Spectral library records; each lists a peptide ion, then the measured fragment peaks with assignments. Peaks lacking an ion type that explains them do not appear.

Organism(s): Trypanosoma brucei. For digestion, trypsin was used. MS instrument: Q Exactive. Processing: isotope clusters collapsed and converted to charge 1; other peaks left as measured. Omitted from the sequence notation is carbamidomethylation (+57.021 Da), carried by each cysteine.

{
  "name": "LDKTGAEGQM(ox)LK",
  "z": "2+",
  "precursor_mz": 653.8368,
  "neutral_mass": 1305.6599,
  "data": [[129.103, 100, "y1-H2O"], [130.087, 3, "y1-NH3"], [147.113, 8, "y1"], [229.118, 3, "b2"], [339.202, 4, "b3-H2O"], [343.235, 3, "y3-CH4SO"], [357.214, 7, "b3"], [407.232, 3, "y3"], [458.260, 17, "b4"], [575.283, 12, "y5-NH3"], [657.357, 4, "y6-CH4SO"], [721.355, 3, "y6"], [785.414, 29, "y8-CH4SO"], [792.393, 4, "y7"], [849.412, 46, "y8"], [886.464, 43, "y9-CH4SO"], [932.446, 3, "y9-H2O"], [950.462, 45, "y9"], [1078.560, 40, "y10"], [1193.577, 12, "y11"], [1306.662, 38, "precursor"]]
}
Estimated confidence: 99%

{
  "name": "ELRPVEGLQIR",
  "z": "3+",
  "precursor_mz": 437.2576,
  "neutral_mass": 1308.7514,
  "data": [[101.071, 15, "imm(Q)"], [102.055, 62, "a1"], [112.087, 8, "imm(R-NH3)"], [143.118, 24, "internal-GL-CO"], [158.093, 14, "y1-NH3"], [169.134, 16, "internal-PV-CO"], [171.113, 12, "internal-GL"], [175.119, 76, "y1"], [197.129, 23, "internal-PV"], [215.140, 15, "a2"], [225.123, 6, "b2-H2O"], [271.175, 12, "y2-NH3"], [288.203, 44, "y2"], [381.225, 99, "b3-H2O"], [398.251, 9, "y3-H2O"], [399.236, 38, "b3"], [416.262, 88, "y3"], [478.281, 11, "b4-H2O"], [529.347, 9, "y4"], [577.347, 73, "b5-H2O"], [586.368, 100, "y5"], [697.399, 17, "y6-H2O"], [706.392, 17, "b6-H2O"], [715.411, 29, "y6"], [724.405, 9, "b6"], [763.411, 51, "b7-H2O"], [781.418, 17, "b7"], [1067.636, 17, "y9"], [1180.718, 10, "y10"]]
}
Estimated confidence: 99%

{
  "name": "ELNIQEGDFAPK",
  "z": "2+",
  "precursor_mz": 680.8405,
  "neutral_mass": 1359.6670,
  "data": [[101.072, 12, "imm(Q)"], [102.055, 32, "a1"], [120.081, 51, "imm(F)"], [129.103, 78, "y1-H2O"], [130.086, 13, "y1-NH3"], [147.113, 34, "y1"], [215.139, 74, "a2"], [225.123, 46, "b2-H2O"], [226.156, 13, "y2-H2O"], [243.134, 30, "b2"], [244.166, 90, "y2"], [315.204, 18, "y3"], [339.167, 90, "b3-H2O"], [353.182, 100, "internal-IQE-H2O"], [357.176, 44, "b3"], [371.192, 42, "internal-IQE"], [452.256, 21, "b4-H2O"], [462.274, 29, "y4"], [470.259, 9, "b4"], [634.321, 37, "y6"], [763.361, 54, "y7"], [873.409, 15, "y8-H2O"], [874.395, 78, "y8-NH3"], [891.409, 59, "y8"], [1004.491, 18, "y9"], [1118.532, 18, "y10"]]
}
Estimated confidence: 99%